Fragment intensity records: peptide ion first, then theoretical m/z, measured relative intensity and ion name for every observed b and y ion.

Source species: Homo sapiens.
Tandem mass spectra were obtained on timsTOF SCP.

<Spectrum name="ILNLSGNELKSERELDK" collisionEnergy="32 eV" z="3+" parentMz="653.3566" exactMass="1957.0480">
<mz>541.334 752.884 789.410 866.447 876.442</mz>
<intensity>59 86 73 100 43</intensity>
<annotation>"b5" "y13^2" "y6" "y15^2" "y7"</annotation>
</Spectrum>

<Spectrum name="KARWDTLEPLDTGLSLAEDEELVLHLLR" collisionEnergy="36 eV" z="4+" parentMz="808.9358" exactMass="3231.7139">
<mz>288.203 436.243 500.764 538.346 549.291 605.833 651.430 657.347 663.346 713.870 742.381 750.498 775.433 818.949 871.478 904.002 954.525 1000.521 1012.039 1117.107 1236.695 1288.695</mz>
<intensity>37 100 98 51 45 64 33 19 69 22 72 39 61 44 50 67 33 45 69 56 39 5</intensity>
<annotation>"y2" "b7^2" "b8^2" "y4" "b9^2" "b10^2" "y5" "b5" "b11^2" "b12^2" "b13^2" "y6" "y13^2" "y14^2" "b7" "y16^2" "y17^2" "b8" "y18^2" "y20^2" "y10" "y23^2"</annotation>
</Spectrum>

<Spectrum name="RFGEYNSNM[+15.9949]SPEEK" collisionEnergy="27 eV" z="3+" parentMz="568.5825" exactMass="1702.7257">
<mz>304.177 384.177 405.198 427.693 469.200 490.241 502.251 526.222 558.232 589.283 653.304 736.318 767.347 779.317 850.361 854.379 937.393 968.422</mz>
<intensity>28 43 41 58 91 61 47 64 48 63 6 30 100 67 44 58 65 47</intensity>
<annotation>"b2" "b6^2" "y3" "b7^2" "y8^2" "b4" "y4" "y9^2" "b9^2" "y5" "b5" "y6" "b6" "b13^2" "y7" "b7" "y8" "b8"</annotation>
</Spectrum>

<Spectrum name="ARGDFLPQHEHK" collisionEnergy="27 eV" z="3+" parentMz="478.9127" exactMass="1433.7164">
<mz>284.172 330.677 388.196 400.194 413.214 511.762 547.262 550.273 644.813 660.346 678.332 775.385 888.469</mz>
<intensity>38 34 30 75 32 16 100 54 17 57 14 71 16</intensity>
<annotation>"y2" "b6^2" "y6^2" "b4" "y3" "b9^2" "b5" "y4" "b11^2" "b6" "y5" "y6" "y7"</annotation>
</Spectrum>

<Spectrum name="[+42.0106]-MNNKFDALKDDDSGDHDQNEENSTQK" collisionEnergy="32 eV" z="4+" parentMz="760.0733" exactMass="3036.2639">
<mz>376.219 463.251 552.779 577.294 706.337 725.319 792.334 794.827 835.379 854.860 863.372 949.422 967.368 976.456 980.903 1031.415 1123.476</mz>
<intensity>100 43 93 26 46 41 50 43 59 53 58 41 71 21 27 71 74</intensity>
<annotation>"y3" "y4" "b9^2" "y5" "y6" "b12^2" "b6" "y14^2" "y7" "b15^2" "b7" "y8" "y17^2" "b8" "b17^2" "y18^2" "y20^2"</annotation>
</Spectrum>

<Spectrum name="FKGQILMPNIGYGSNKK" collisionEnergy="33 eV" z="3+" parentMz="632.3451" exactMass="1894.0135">
<mz>275.208 276.171 377.198 389.251 409.733 433.740 458.260 461.251 476.283 533.304 539.288 571.823 574.335 600.334 604.808 661.350 687.419 696.367 753.389 810.432 818.459 980.516 1029.555 1077.569 1208.609</mz>
<intensity>38 36 64 23 41 53 56 32 53 95 53 38 61 47 51 31 69 29 100 64 35 35 18 36 29</intensity>
<annotation>"y2" "b2" "y7^2" "y3" "b7^2" "y8^2" "b8^2" "b4" "y4" "y5" "y10^2" "b10^2" "b5" "b11^2" "y11^2" "y12^2" "b6" "y6" "y7" "y15^2" "b7" "y9" "b9" "y10" "y11"</annotation>
</Spectrum>

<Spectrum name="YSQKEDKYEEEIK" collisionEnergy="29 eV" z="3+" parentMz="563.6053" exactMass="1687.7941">
<mz>251.103 260.197 405.698 440.214 469.745 507.256 518.282 521.746 527.259 591.780 636.299 647.325 650.788 655.827 715.310 719.857 763.373 771.852 810.388 879.421 938.483 1310.647</mz>
<intensity>42 18 46 55 58 31 29 66 67 47 26 25 60 62 49 100 31 30 46 32 20 18</intensity>
<annotation>"b2" "y2" "y6^2" "b7^2" "y7^2" "b4" "y4" "b8^2" "y8^2" "y9^2" "b5" "y5" "b10^2" "y10^2" "b11^2" "y11^2" "y12^2" "b12^2" "y6" "b7" "y7" "y10"</annotation>
</Spectrum>